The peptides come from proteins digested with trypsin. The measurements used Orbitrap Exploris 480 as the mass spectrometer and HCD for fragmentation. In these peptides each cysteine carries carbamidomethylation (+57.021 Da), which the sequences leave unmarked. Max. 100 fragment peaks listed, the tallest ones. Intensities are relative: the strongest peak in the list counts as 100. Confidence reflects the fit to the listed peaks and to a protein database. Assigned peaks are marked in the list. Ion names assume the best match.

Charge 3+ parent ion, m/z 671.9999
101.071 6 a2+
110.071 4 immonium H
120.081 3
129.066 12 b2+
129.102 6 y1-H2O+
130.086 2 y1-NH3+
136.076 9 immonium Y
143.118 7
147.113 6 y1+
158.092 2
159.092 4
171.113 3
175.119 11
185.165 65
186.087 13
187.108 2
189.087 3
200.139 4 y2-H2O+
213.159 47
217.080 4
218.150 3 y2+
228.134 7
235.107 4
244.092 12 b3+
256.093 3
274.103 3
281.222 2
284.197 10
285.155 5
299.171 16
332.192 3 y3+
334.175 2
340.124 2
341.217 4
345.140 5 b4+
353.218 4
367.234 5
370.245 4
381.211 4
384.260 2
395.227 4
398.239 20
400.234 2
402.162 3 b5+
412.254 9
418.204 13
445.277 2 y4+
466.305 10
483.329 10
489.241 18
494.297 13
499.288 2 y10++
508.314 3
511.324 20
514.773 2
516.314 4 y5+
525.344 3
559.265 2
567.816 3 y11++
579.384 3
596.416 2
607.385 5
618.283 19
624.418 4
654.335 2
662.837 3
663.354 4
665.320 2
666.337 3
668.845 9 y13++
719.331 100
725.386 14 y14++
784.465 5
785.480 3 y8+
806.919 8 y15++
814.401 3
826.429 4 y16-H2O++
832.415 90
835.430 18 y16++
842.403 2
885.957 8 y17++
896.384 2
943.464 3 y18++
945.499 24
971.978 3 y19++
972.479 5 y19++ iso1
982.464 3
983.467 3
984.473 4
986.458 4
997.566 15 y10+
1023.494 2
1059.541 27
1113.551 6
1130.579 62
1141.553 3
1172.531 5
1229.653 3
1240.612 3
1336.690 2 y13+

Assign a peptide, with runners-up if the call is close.
AGDTGYISDHPDIGVALNAK (99%)
Looks chimeric with: LVANLITEAGADR (2+, m/z 671.87): y1+ 175.119, b2+ 213.159, b3+ 284.197, b4+ 398.239, y4+ 418.204, y5+ 489.241, b5+ 511.324, y6+ 618.283, y7+ 719.331, y8+ 832.415, y9+ 945.499, y10+ 1059.541, y11+ 1130.579, y12+ 1229.653